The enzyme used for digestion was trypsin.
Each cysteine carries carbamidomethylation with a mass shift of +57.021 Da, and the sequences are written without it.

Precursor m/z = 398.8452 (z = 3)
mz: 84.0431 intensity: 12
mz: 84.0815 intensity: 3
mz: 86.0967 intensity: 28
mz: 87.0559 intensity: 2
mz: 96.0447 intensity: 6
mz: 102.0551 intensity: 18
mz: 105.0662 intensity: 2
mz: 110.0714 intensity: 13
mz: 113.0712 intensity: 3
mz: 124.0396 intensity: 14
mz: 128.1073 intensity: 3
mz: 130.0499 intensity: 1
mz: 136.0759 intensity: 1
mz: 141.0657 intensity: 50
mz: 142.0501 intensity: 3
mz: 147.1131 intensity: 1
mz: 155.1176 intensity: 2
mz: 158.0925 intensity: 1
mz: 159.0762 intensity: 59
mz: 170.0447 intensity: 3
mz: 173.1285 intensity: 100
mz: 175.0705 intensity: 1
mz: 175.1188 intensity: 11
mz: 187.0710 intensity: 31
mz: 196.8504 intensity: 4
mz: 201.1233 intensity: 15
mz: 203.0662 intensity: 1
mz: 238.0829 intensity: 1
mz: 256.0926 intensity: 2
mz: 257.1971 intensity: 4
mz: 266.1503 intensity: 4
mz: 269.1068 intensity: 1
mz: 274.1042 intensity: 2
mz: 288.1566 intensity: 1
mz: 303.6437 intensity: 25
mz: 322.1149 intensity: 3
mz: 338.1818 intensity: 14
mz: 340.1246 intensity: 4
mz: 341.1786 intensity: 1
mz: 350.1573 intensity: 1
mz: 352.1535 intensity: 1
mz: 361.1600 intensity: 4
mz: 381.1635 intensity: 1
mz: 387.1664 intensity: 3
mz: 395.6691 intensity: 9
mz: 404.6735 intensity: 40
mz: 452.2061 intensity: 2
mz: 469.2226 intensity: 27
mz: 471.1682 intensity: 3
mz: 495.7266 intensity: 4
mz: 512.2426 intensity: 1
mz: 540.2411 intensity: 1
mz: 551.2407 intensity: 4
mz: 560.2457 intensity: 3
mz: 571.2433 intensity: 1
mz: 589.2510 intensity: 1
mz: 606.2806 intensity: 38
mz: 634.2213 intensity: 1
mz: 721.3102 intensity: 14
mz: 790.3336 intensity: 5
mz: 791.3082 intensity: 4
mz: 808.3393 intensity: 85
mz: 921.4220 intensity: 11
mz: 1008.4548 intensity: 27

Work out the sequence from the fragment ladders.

The 3+ precursor at m/z 398.8452 corresponds to a neutral mass of 1193.514 Da.

y-ion ladder, read starting at the C-terminus, from H2O plus a proton (19.018):
y1 175.1188: +156.1010 = R
y2 338.1818: +163.0630 = Y
y3 469.2226: +131.0408 = M
y4 606.2806: +137.0580 = H
y5 721.3102: +115.0296 = D
y6 808.3393: +87.0291 = S
y7 921.4220: +113.0827 = L/I
y8 1008.4548: +87.0328 = S
The whole peptide (MH+) lies 186.07 above the last y ion, matching maybe W, or A + D, or E + G; order not shown

In the b series, reading runs from the N-terminus and begins at a proton (1.007):
b(n) 187.0710: +186.0637 = maybe W, or A + D, or E + G; order not shown
b(n) 274.1042: +87.0332 = S
b(n) 589.2510: +315.1468 = an unresolved gap

That gives [186.0637 Da]SLSDHMYR; these steps do not settle the rest. Each L may be isoleucine.

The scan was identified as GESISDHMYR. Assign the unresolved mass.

- GE: calculated 186.064, observed 186.0637
Calculated mass 1193.514 Da; observed 1193.514 Da.

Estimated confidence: confident, 99%
Fragment annotation:
ion	m/z
int(SI-CO)	173.13
y6	808.34
a2	159.08
y6²⁺	404.67
y4	606.28
b2	187.07
immonium L/I	86.10
y8	1008.45
y3	469.22
y4²⁺	303.64
immonium E	102.06
int(SI)	201.12
y5	721.31
y2	338.18
immonium H	110.07
immonium E-H2O	84.04
y1	175.12
y7	921.42
y6-H2O²⁺	395.67
y6-H2O	790.33
int(SDH)	340.12
y5²⁺	361.16
y8-H2O²⁺	495.73
y6-NH3	791.31
y9-H2O²⁺	560.25
int(SDH-H2O)	322.11
int(SDHM)	471.17
b3	274.10
b3-H2O	256.09
y7-H2O²⁺	452.21
int(SD-CO)	175.07
y5-H2O²⁺	352.15
y1-NH3	158.09
int(HM)	269.11
int(SIS)	288.16
b6	589.25
immonium Y	136.08
int(SD)	203.07